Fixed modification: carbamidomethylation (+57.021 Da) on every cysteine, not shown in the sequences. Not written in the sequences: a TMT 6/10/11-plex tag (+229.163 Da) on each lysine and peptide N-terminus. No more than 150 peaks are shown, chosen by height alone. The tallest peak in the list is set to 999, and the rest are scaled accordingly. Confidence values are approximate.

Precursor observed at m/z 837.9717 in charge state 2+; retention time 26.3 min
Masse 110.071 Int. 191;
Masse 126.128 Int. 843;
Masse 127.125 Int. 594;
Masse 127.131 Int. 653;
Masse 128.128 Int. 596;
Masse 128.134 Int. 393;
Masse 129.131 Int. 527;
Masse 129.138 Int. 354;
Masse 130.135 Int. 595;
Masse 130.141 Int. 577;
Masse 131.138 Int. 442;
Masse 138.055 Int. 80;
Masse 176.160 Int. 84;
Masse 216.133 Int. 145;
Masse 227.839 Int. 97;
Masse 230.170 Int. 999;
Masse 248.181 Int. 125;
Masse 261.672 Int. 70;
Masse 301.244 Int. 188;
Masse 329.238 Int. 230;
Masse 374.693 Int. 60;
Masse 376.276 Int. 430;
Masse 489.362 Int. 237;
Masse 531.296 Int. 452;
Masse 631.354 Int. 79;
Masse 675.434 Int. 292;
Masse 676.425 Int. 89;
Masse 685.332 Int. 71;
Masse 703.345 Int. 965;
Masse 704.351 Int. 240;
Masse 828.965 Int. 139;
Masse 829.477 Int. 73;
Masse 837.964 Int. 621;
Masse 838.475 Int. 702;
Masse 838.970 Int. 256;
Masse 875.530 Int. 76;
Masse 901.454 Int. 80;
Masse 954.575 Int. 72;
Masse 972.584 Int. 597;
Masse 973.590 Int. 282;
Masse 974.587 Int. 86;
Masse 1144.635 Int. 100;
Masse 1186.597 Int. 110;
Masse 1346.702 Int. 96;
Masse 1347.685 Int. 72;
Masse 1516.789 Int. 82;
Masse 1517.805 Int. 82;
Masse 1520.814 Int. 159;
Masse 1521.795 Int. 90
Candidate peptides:
* VSDGDPTVGELK 99%
Elemental formula: C67[13C]8H125N15[15N]2O25; Bonds covered: 8 of 11; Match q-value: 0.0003; From protein: Inter-alpha-trypsin inhibitor heavy chain H2 (ITIH2, P19823); Residues: 419-430; Neutral mass: 1673.929 Da; Cleavage: one end was not made by the enzyme; Order taken from the database: S2-D3, G4-D5, G9-E10
Interpreted peaks:
- 126.128: tag reporter
- 127.125: tag reporter
- 127.131: tag reporter
- 128.128: tag reporter
- 128.134: tag reporter
- 129.131: tag reporter
- 129.138: tag reporter
- 130.135: tag reporter
- 130.141: tag reporter
- 131.138: tag reporter
- 230.170: whole tag
- 301.244: a1
- 329.238: b1
- 376.276: y1
- 489.362: y2
- 531.296: b3
- 675.434: y4
- 685.332: b5-18
- 703.345: b5
- 704.351: b5 isotope
- 828.965: p-18^2
- 837.964: p^2
- 875.530: y6
- 901.454: b7
- 954.575: y7-18
- 972.584: y7
- 973.590: y7 isotope
- 974.587: y7 2nd isotope
- 1144.635: y9
- 1186.597: b10
- 1346.702: y11

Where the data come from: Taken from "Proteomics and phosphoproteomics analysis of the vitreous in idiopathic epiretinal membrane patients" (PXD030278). The sample comes from Homo sapiens. The sample: material: vitreous humor. Peptides were generated by digestion with trypsin. The mass spectrometer used was Orbitrap Exploris 480, with HCD as the fragmentation method.